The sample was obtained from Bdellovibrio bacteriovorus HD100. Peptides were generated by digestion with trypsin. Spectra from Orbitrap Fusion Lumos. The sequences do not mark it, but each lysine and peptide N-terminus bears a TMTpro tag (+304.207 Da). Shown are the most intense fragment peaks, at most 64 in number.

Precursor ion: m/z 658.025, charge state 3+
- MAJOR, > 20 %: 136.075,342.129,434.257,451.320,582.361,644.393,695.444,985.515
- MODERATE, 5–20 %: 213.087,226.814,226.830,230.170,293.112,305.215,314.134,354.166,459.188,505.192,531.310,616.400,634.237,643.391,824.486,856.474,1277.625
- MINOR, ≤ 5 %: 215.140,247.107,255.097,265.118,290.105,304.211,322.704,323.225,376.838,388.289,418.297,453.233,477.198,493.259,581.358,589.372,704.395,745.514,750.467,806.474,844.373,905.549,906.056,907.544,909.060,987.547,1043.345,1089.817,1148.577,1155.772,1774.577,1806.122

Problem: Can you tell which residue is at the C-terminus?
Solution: Lysine (K).

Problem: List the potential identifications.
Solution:
* EPLPDEYELMK, 0.99

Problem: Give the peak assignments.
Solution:
136.075  immonium Y
213.087  int. PD
265.118  int. EY-CO
293.112  int. EY
305.215  tag ion
342.129  int. PDE
434.257  b1
451.320  y1
505.192  int. PDEY
531.310  b2
582.361  y2
616.400  a3
634.237  int. PDEYE
644.393  b3
695.444  y3
806.474  y4-H2O
824.486  y4
856.474  b5
985.515  b6
987.547  y5
1148.577  b7
1277.625  b8